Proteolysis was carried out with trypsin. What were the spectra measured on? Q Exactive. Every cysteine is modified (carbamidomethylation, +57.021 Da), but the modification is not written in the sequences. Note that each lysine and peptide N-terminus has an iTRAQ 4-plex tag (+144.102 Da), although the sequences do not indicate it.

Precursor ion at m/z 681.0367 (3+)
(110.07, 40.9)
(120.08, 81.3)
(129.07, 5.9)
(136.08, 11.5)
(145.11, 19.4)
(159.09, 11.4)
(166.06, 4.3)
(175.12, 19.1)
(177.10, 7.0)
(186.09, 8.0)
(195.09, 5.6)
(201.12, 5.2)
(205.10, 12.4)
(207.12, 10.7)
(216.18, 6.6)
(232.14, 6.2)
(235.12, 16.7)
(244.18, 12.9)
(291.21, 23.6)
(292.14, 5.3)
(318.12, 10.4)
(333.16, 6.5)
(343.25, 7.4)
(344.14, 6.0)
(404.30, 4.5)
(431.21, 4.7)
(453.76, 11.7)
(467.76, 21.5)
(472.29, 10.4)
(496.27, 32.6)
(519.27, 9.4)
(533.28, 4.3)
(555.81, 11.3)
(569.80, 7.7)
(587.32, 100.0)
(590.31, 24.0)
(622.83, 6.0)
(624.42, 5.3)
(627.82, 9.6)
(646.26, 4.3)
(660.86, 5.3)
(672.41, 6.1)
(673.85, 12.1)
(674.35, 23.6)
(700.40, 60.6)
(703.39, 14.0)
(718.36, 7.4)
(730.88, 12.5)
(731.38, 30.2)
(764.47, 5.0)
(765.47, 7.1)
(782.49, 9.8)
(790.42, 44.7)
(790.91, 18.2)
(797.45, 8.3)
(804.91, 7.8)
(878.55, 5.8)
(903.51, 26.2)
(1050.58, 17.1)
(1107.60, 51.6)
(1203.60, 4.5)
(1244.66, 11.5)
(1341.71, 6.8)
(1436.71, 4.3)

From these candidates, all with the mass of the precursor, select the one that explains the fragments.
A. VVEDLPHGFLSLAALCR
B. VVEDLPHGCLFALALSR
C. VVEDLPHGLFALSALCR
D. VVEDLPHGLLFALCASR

Option A.

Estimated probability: 0.99
Peak labels:
175.12	y1
519.27	y4
590.31	y5
703.39	y6
790.42	y7
903.51	y8
1050.58	y9
1107.60	y10
1244.66	y11
622.83	y11++
1341.71	y12
244.18	b1
343.25	b2
472.29	b3
587.32	b4
700.40	b5
797.45	b6
467.76	b7++
496.27	b8++
569.80	b9++
318.12	y2-NH3
431.21	y3-NH3
660.86	b11-H2O++
216.18	a1
672.41	a5
177.10	int(GF-CO)
195.09	int(HG)
201.12	int(LS)
205.10	int(GF)
207.12	int(PH-CO)
235.12	int(PH)
292.14	int(PHG)
344.14	int(VED)
110.07	Imm-H
120.08	Imm-F
145.11	intact tag